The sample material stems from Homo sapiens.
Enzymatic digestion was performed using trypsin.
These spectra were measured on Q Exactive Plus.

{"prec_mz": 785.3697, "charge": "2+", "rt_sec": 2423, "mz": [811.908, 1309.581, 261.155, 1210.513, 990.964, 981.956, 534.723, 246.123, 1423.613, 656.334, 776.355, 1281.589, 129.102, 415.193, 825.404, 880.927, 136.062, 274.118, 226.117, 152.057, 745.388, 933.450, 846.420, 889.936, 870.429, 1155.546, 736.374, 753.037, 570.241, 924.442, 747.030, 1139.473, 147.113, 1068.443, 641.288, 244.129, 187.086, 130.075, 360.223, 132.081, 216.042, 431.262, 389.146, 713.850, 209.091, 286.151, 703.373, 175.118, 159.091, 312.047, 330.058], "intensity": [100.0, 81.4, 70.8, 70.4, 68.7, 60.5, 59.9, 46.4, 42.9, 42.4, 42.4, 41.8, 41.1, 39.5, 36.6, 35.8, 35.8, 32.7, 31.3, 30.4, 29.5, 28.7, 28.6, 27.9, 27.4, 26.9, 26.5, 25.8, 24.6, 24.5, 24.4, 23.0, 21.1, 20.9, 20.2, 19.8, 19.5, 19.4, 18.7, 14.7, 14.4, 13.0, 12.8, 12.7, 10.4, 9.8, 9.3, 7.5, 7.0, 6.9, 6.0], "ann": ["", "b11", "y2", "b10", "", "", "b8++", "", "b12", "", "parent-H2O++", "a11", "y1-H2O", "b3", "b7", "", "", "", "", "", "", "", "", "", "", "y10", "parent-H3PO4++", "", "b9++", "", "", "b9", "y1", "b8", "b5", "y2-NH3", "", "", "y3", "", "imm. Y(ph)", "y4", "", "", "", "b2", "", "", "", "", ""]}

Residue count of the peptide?
13 residues in total.

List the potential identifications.
REEPEALY(+79.97)AAVNK
Estimated confidence: confident, 99%
Alternative assignments: none

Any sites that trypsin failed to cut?
Cleavage did not occur after R1; the total is 1.

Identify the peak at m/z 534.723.
The ion b8++ accounts for m/z 534.723: the first 8 residues (REEPEALY), charge 2+.

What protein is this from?
Intersectin-2 (ITSN2, Q9NZM3), residues 961 to 973.